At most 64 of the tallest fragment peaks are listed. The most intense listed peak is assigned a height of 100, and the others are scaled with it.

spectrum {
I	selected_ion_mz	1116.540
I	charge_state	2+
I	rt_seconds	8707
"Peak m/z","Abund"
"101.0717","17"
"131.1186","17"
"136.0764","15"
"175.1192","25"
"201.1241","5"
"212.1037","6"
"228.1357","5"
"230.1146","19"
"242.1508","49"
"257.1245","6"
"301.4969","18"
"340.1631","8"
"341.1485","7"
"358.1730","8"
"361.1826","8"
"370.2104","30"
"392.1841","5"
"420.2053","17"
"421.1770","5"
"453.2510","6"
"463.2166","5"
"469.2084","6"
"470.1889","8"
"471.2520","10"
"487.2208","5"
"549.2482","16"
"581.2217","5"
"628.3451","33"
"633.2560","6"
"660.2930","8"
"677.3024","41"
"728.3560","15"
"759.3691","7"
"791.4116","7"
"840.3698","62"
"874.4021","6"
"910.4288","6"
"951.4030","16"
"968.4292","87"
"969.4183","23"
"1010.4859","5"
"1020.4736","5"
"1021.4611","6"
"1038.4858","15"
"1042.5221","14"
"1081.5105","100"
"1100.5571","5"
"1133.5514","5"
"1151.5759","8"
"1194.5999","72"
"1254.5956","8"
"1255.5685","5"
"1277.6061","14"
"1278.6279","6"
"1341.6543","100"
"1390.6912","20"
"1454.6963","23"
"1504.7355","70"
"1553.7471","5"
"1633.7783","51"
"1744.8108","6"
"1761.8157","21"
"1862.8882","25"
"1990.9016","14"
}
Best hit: LQQTQEYFIIQYQENMR (confidence 99%)
Modifications: none; Formula: C99H150N26O31S; Monoisotopic mass: 2231.0681 Da; Matched intensity: 77%; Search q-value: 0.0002; Precursor neutral mass: 2231.065 Da
What each peak is:
1341.6543 → y10
1081.5105 → y8
968.4292 → y7
1194.5999 → y9
1504.7355 → y11
840.3698 → y6
1633.7783 → y12
242.1508 → b2
677.3024 → y5
370.2104 → b3
1862.8882 → y14
175.1192 → y1
1761.8157 → y13
230.1146 → int QT
101.0717 → Q immonium
420.2053 → y3
549.2482 → y4
951.4030 → y7-NH3
136.0764 → Y immonium
1038.4858 → b8
728.3560 → b6
1990.9016 → y15
471.2520 → b4
340.1631 → int QQT-H2O
1151.5759 → b9
358.1730 → int QQT
257.1245 → int QQ
212.1037 → int QT-H2O
1021.4611 → b8-NH3
1744.8108 → y13-NH3
874.4021 → b7-NH3
453.2510 → b4-H2O
1133.5514 → b9-H2O
1020.4736 → b8-H2O

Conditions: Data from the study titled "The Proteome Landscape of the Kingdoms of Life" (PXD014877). Conditions of this sample: organism: Gallus gallus; fraction: high-pH fraction 7. Cleavage enzyme: trypsin. Mass spectrometer Q Exactive, fragmentation HCD.